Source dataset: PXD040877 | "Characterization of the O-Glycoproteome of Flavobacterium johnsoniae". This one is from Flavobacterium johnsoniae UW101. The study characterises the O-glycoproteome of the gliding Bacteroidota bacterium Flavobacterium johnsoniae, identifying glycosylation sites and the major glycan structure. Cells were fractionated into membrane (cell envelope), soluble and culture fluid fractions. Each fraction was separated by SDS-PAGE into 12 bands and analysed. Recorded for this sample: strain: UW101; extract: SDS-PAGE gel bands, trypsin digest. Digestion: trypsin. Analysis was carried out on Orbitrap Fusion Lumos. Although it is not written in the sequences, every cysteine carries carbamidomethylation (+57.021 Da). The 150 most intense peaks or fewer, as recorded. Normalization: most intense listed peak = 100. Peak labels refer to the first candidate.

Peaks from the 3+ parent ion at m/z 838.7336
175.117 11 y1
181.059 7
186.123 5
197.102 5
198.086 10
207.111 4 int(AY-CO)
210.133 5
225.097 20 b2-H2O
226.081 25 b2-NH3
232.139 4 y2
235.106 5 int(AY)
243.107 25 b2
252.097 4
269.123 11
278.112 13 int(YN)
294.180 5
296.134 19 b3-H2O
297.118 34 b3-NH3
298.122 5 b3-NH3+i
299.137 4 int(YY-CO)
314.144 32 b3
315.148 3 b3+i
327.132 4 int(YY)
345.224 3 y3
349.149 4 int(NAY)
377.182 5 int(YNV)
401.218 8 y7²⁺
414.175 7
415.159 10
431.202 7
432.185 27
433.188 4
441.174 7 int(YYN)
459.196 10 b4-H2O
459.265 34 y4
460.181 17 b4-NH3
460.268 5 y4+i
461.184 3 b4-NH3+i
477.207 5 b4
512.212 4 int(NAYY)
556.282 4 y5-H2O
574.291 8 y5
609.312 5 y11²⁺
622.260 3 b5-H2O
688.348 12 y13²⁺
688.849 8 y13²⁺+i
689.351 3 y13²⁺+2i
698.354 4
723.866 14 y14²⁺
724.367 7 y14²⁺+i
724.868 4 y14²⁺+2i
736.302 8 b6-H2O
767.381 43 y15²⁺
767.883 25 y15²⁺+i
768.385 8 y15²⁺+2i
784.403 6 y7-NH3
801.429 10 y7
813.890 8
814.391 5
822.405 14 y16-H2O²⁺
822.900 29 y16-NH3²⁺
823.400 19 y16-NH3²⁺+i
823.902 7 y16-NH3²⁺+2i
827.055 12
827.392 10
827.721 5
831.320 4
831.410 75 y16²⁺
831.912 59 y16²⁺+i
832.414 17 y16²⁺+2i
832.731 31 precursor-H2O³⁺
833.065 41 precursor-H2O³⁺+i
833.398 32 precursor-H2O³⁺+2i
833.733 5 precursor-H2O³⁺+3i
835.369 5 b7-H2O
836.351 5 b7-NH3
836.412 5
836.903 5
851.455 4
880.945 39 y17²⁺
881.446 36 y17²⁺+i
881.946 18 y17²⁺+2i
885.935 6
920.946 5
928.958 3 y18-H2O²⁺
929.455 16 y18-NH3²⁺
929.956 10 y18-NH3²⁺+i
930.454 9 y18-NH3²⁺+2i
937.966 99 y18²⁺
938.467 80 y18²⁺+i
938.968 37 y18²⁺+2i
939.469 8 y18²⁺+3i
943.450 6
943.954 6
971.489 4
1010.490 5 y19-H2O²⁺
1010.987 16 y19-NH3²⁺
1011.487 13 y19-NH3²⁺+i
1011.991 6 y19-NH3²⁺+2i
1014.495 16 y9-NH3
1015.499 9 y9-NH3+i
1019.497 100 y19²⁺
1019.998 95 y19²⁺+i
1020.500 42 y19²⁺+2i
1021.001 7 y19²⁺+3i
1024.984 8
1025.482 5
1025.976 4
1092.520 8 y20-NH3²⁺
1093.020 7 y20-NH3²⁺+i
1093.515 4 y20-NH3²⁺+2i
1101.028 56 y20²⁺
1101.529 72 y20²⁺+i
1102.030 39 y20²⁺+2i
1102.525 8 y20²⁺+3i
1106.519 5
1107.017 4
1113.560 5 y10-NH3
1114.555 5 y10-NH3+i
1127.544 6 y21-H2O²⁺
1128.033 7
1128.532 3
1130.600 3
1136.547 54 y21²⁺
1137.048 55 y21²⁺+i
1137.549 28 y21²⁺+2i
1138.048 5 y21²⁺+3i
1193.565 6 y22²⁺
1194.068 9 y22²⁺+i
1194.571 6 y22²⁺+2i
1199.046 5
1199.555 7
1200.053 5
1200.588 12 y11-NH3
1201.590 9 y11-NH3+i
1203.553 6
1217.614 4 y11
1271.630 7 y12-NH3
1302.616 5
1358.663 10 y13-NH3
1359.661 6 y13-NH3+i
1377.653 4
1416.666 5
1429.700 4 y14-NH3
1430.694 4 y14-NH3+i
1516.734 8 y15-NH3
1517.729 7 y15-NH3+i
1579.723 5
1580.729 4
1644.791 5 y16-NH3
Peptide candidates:
1. QNAYYNVQSASASVTEARDNLGR 0.99
Modified residues: none; Calculated mass: 2513.1895 Da; Precursor mass error: -4.2 ppm; Intensity explained: 87%; From protein: Efflux transporter, RND family, MFP subunit (Fjoh_1672, A5FJB3); Residues: 163-185; Organism: Flavobacterium johnsoniae; Observed mass: 2513.179 Da; Order not shown by the fragments: S11-A12, S13-E16, A17-R18